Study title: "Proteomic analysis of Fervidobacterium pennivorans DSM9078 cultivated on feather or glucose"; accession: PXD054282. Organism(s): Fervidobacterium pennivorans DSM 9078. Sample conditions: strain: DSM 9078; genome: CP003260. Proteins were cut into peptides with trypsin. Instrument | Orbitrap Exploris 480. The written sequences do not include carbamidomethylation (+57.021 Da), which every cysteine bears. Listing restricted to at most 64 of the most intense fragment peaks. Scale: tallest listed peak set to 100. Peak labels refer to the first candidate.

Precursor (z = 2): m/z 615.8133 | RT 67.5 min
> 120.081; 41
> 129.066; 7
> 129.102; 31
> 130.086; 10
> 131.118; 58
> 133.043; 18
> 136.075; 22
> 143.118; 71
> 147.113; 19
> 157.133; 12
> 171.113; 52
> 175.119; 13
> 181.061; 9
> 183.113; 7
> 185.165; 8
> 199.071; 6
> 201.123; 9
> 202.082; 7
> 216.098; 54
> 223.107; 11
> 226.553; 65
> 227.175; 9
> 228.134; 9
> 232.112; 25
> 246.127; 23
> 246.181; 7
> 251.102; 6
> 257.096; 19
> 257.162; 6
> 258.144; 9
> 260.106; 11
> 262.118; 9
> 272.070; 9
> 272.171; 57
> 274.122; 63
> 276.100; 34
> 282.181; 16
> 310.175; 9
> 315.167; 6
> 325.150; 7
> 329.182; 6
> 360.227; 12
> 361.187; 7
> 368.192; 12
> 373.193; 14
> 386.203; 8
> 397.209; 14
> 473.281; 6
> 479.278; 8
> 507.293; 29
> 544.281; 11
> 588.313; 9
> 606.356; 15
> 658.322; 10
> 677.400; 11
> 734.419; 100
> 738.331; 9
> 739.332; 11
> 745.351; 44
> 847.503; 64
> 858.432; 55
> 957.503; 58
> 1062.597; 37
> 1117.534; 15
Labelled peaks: 147.11 -> y1 +K; 310.18 -> y2 +Y; 397.21 -> y3 +S; 544.28 -> y4 +F; 658.32 -> y5 +N; 745.35 -> y6 +S; 858.43 -> y7 +L; 957.50 -> y8 +V; 1117.53 -> y9 +C; 274.12 -> b2 +LC; 373.19 -> b3 +V; 129.10 -> y1-18; 130.09 -> y1-17; 246.13 -> a2; 315.17 -> int. LSN; 120.08 -> immonium F; 133.04 -> immonium C(cam); 136.08 -> immonium Y
Putative peptide: LCVLSNFSYK
Match confidence: very high
Formula: C56H87N13O16S
Calculated monoisotopic mass: 1229.6114 Da
Precursor error: +0.5 ppm
Cleavages seen: 9 of 9
Taxon: Fervidobacterium pennivorans
Observed mass: 1229.612 Da
Residues whose order the peaks leave open: none